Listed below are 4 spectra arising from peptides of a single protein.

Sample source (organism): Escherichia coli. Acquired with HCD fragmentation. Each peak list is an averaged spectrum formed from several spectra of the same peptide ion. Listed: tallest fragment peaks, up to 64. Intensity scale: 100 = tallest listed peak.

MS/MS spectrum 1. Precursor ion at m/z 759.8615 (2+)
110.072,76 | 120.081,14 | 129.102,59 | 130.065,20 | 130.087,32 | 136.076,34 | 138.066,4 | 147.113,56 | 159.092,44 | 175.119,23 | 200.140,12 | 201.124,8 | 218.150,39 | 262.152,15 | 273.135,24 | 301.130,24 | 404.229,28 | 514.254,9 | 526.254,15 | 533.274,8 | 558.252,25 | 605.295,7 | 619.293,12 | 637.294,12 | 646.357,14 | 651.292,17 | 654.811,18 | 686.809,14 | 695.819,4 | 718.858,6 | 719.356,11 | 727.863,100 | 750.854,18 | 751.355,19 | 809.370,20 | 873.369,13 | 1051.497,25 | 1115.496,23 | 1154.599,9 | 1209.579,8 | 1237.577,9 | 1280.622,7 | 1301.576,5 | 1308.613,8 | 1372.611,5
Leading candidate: HYGRPM[Oxidation]DIEWAK
Chance of being right: 0.99
Assigned peaks:
- imm H, 110.07
- y1-18, 129.10
- y1-17, 130.09
- imm Y, 136.08
- y1, 147.11
- imm W, 159.09
- y2-18, 200.14
- y2-17, 201.12
- y2, 218.15
- a2, 273.14
- b2, 301.13
- y3, 404.23
- b4, 514.25
- y4, 533.27
- b9^2+, 558.25
- y5, 646.36
- b10^2+, 651.29
- b11^2+, 686.81
- prec-64^2+, 727.86
- prec-18^2+, 750.85
- prec-17^2+, 751.36
- b7-64, 809.37
- b7, 873.37
- b9-64, 1051.50
- b9, 1115.50
- y10-64, 1154.60
- b10-64, 1237.58
- b10, 1301.58
- b11-64, 1308.61
- b11, 1372.61

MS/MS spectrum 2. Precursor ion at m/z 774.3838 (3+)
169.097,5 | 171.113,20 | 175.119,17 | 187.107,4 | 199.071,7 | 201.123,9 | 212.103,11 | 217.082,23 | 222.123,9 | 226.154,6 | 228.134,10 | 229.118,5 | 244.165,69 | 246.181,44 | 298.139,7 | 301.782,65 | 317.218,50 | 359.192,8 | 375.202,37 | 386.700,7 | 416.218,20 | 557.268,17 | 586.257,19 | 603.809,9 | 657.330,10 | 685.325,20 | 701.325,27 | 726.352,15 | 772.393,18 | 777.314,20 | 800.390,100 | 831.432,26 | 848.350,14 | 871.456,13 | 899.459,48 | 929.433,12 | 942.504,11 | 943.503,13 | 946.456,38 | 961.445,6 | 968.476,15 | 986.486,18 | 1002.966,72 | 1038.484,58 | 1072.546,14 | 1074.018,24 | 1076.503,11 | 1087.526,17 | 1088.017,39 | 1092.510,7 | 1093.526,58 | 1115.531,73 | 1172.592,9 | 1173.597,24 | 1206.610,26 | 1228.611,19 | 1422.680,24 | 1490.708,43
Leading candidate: GLDRDSGVVSELFDERNDAVK
Chance of being right: 0.99
Assigned peaks:
- VS-18 internal, 169.10
- b2, 171.11
- VS internal, 187.11
- SE-18 internal, 199.07
- LD-28 internal, 201.12
- SE internal, 217.08
- LD internal, 229.12
- y2, 246.18
- y3, 317.22
- y7^2+, 416.22
- b5, 557.27
- y10^2+, 603.81
- b7, 701.33
- a8, 772.39
- b8, 800.39
- y7, 831.43
- a9, 871.46
- b9, 899.46
- y8-17, 929.43
- y8, 946.46
- b10-18, 968.48
- b10, 986.49
- b18^2+, 1002.97
- b19^2+, 1038.48
- y9-17, 1076.50
- a11, 1087.53
- b20^2+, 1088.02
- y9, 1093.53
- b11, 1115.53
- y10, 1206.61
- b12, 1228.61
- y12, 1422.68
- b14, 1490.71

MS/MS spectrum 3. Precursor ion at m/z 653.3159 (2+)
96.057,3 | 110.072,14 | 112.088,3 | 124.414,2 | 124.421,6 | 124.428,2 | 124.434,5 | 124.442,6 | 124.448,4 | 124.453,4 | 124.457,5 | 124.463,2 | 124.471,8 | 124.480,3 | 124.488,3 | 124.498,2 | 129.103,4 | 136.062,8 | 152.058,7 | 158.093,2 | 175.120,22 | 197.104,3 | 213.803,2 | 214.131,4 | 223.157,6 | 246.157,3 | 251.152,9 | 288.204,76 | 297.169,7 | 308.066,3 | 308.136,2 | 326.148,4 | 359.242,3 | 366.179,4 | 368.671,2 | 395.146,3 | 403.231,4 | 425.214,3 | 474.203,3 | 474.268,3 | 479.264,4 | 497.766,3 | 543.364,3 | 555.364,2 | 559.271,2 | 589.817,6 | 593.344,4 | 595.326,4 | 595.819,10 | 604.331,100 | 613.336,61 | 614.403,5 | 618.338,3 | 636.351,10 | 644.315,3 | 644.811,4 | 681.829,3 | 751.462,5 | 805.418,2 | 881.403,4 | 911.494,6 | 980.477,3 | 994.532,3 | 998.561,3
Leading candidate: GRT[Phospho]C[Carbamidomethyl]HAAIIAR
Chance of being right: 0.99
Assigned peaks:
- imm H, 110.07
- imm R-17, 112.09
- y1-17, 158.09
- y1, 175.12
- b2-17, 197.10
- b2, 214.13
- y2, 246.16
- b3-98, 297.17
- y3, 359.24
- b7-98^2+, 368.67
- b3, 395.15
- b8-98^2+, 425.21
- b8^2+, 474.20
- y9-98^2+, 497.77
- y5, 543.36
- prec-98^2+, 604.33
- y6, 614.40
- prec-18^2+, 644.32
- prec-17^2+, 644.81
- y7, 751.46
- y8, 911.49
- y9-98, 994.53

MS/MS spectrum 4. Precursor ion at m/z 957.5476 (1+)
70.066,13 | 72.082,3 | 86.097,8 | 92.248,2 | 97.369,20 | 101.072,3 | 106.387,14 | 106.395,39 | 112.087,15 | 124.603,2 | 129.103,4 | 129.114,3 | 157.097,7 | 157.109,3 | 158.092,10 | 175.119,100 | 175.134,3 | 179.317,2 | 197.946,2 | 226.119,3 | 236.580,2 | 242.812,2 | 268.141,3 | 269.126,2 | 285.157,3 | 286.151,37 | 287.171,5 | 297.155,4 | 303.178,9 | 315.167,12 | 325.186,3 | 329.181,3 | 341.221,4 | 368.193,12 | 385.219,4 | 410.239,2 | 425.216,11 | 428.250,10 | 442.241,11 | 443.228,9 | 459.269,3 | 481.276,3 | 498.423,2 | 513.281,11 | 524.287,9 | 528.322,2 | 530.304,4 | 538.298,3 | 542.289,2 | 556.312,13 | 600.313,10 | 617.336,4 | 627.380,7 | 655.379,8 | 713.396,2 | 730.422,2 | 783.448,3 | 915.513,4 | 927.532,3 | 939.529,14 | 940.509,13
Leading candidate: GVALSAGVQR
Chance of being right: 0.99
Assigned peaks:
- imm V, 72.08
- imm L/I, 86.10
- imm Q, 101.07
- imm R-17, 112.09
- a2, 129.10
- imm R, 129.11
- b2, 157.10
- y1-18, 157.11
- y1, 175.12
- GVQ internal, 285.16
- y2, 303.18
- SAGV internal, 315.17
- LSAG internal, 329.18
- b4, 341.22
- b5-18, 410.24
- b5, 428.25
- y4, 459.27
- b6-18, 481.28
- y5-17, 513.28
- a7, 528.32
- y5, 530.30
- b7-18, 538.30
- b7, 556.31
- y6-17, 600.31
- y6, 617.34
- a8, 627.38
- b8, 655.38
- y7-17, 713.40
- y7, 730.42
- b9, 783.45
- prec-18, 939.53
- prec-17, 940.51

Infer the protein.
Phosphoenolpyruvate synthase (ppsA, P23538).

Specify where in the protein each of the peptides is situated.
GVALSAGVQR (185-194), HYGRPMDIEWAK (312-323), GRTCHAAIIAR (417-427), GLDRDSGVVSELFDERNDAVK (711-731).

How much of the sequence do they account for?
Of 792 residues, they cover 54 (7%).